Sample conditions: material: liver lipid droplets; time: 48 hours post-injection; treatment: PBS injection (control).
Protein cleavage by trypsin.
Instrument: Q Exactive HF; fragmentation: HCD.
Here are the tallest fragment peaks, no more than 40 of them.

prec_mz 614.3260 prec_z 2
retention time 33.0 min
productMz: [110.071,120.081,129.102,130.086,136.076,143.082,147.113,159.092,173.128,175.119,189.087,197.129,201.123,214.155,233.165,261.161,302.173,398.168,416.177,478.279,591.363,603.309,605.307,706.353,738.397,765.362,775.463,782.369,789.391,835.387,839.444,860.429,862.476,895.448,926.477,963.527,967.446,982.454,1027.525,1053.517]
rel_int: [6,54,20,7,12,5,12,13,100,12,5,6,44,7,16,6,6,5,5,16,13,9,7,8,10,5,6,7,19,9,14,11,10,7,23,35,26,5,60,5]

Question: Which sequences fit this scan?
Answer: TVTSTM[Oxidation]LGVFR - 99%

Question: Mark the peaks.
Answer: imm(F) = 120.081, a2 = 173.128, y1 = 175.119, internal-TS = 189.087, b2 = 201.123, b3 = 302.173, y4 = 478.279, y5 = 591.363, y6 = 738.397, y7 = 839.444, y8-CH4SO = 862.476, y8 = 926.477, y9-CH4SO = 963.527, y9 = 1027.525

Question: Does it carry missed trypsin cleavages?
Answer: The peptide contains none.

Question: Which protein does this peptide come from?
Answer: GTP cyclohydrolase 1 (gch1, A0A8D3CAH6), residues 239 to 249.

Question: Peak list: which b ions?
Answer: b2 and b3.